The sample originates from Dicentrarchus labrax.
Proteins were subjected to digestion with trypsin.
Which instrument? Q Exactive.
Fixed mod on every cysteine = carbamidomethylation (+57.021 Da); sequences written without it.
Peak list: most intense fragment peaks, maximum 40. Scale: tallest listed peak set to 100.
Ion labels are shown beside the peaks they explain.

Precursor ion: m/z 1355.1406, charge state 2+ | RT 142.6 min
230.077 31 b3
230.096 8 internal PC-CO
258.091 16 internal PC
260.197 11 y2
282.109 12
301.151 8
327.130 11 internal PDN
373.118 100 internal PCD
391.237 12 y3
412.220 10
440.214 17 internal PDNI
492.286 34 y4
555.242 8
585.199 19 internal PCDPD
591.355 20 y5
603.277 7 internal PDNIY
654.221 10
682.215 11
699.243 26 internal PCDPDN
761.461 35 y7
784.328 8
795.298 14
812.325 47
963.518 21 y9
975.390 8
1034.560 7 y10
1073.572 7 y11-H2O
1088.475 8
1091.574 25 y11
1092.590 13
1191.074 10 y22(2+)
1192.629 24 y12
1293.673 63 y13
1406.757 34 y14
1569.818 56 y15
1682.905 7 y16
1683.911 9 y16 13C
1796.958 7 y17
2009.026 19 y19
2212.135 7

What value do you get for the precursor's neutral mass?
2708.267 Da, where the mass equals 2 times (m/z − 1.00728).

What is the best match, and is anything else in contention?
DGGVPCDPDNIYLTTGASDGIVTMLK (prob. 99%)

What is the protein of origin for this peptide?
alanine transaminase (gpt, A0A8C4HGV0), residues 222 to 247.